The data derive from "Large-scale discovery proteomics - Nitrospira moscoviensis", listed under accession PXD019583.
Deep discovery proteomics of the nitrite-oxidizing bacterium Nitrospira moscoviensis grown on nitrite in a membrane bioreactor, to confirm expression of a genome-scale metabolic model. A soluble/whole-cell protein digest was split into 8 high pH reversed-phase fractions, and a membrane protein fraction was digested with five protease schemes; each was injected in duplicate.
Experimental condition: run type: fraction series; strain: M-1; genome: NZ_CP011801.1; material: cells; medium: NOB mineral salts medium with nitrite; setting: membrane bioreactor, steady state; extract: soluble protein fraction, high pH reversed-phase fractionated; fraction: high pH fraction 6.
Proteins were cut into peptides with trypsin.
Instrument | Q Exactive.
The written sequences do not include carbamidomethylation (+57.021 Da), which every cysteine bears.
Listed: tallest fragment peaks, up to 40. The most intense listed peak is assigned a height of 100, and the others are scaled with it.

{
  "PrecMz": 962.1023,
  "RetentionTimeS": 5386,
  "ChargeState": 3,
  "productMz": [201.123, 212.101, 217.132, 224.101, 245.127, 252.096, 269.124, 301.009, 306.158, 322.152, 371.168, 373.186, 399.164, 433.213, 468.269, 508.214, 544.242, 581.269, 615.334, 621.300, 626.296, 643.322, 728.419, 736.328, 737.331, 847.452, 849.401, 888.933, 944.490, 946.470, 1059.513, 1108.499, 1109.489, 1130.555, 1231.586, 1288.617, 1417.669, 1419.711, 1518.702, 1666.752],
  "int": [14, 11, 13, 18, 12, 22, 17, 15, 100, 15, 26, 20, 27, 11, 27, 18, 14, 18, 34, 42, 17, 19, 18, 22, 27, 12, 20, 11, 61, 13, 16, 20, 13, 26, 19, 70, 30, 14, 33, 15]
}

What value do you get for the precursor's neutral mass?
2883.285 Da = 3 × (m/z − 1.00728).

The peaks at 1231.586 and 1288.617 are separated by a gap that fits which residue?
A gap of 57.031 fits glycine (G), residue mass 57.021.

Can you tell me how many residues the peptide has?
26 amino acid residues.

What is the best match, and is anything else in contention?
{"NGPFQVVDCTTFTEGTADSELFGHVR": "90%"}

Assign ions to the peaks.
468.27 -> y4, 615.33 -> y5, 728.42 -> y6, 944.49 -> y8, 1059.51 -> y9, 1130.56 -> y10, 1231.59 -> y11, 1288.62 -> y12, 1417.67 -> y13, 1518.70 -> y14, 269.12 -> b3, 544.24 -> b5, 643.32 -> b6, 252.10 -> b3-NH3, 399.16 -> b4-NH3, 626.30 -> b6-NH3, 217.13 -> int. PF-CO, 245.13 -> int. PF, 373.19 -> int. PFQ

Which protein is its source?
Sigma54 dependent transcriptional regulator (NITMOv2_4539, A0A0K2GIZ2), residues 203 to 228.

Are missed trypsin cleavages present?
None.